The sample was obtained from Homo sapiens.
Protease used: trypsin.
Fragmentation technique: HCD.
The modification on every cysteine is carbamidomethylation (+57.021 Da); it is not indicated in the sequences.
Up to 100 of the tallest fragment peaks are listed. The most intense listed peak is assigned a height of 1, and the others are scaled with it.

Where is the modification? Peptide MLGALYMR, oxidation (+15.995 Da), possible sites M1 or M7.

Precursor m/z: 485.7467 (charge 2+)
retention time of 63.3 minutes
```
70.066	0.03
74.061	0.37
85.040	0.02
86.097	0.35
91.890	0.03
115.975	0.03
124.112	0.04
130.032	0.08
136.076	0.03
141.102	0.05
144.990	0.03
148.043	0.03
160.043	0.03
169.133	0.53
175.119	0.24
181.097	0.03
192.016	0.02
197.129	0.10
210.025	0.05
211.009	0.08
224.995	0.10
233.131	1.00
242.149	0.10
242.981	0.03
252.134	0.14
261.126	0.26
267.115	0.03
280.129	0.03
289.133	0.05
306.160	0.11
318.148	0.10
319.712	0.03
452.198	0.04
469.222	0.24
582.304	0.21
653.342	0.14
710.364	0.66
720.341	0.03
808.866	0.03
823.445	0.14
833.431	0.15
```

The modification lies on M1, hence M(+15.99)LGALYMR. Supporting ion data: b2 at 261.126, y3 at 469.222 and y6 at 710.364. Fit: M1, not M7.

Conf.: very high, 99%
Peak labels:
175.119: y1
306.160: y2
469.222: y3
582.304: y4
653.342: y5
710.364: y6
823.445: y7
261.126: b2
318.148: b3
289.133: y2-NH3
452.198: y3-NH3
197.129: b2-CH4SO
233.131: a2
242.149: int(LGA)
86.097: imm. L/I
136.076: imm. Y